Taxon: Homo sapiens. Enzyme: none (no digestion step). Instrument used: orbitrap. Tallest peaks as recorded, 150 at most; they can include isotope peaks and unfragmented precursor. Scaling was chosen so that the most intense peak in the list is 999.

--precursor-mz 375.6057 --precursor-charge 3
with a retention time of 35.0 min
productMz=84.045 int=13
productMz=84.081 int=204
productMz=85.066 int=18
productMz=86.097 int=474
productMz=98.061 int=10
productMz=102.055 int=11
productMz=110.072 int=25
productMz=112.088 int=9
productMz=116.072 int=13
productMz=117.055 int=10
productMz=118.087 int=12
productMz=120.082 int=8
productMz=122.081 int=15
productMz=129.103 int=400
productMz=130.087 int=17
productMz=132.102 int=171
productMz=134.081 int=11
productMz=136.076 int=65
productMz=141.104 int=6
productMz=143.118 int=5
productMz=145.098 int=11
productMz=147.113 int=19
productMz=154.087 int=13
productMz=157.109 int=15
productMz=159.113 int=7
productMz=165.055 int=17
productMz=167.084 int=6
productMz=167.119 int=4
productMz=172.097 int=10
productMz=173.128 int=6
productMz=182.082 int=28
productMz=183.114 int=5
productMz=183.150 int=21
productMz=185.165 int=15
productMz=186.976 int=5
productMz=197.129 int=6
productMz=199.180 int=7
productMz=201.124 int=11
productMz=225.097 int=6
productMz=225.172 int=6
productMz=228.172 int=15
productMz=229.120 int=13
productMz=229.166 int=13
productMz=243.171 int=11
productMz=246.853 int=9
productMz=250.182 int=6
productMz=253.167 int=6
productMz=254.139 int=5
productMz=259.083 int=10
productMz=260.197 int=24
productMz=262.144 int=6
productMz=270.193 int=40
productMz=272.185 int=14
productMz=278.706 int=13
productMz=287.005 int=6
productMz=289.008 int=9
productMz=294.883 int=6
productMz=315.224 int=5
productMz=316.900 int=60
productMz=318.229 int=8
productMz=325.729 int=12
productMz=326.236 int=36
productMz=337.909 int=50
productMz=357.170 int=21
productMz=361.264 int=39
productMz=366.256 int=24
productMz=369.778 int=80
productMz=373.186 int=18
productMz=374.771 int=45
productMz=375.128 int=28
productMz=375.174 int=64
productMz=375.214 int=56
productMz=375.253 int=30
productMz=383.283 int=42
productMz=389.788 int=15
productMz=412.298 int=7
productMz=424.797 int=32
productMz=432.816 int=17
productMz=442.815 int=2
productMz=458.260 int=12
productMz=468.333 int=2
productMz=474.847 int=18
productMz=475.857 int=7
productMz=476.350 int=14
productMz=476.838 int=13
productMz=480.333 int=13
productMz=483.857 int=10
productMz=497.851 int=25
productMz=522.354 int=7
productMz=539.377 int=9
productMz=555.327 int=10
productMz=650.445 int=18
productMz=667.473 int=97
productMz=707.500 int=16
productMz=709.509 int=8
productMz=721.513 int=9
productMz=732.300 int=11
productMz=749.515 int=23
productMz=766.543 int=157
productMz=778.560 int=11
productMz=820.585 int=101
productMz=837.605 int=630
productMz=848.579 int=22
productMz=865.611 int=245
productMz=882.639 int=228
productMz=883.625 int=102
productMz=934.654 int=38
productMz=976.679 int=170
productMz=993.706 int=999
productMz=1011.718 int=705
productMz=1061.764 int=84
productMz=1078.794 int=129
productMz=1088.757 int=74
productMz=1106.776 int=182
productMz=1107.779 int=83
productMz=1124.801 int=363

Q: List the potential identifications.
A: RIIRKVVKL - 99%

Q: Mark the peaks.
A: y1 132.102, y2 260.197, b2 270.193, b4 539.377, b5 667.473, b6 766.543, b7 865.611, b8 993.706, y2-NH3 243.171, b2-NH3 253.167, b4-NH3 522.354, b5-NH3 650.445, b5-NH3^2 325.729, b6-NH3 749.515, b7-NH3 848.579, b7-NH3^2 424.797, b8-NH3 976.679, precursor 1124.801, imm(K-NH3) 84.081, imm(L/I) 86.097, imm(R-NH3) 112.088

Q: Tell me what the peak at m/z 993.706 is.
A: The peak at m/z 993.706 is assigned to b8, which represents the first 8 residues (RIIRKVVK), charge 1+.

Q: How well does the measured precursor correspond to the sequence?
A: The theoretical m/z is 375.6045, which gives an error of +3.1 ppm.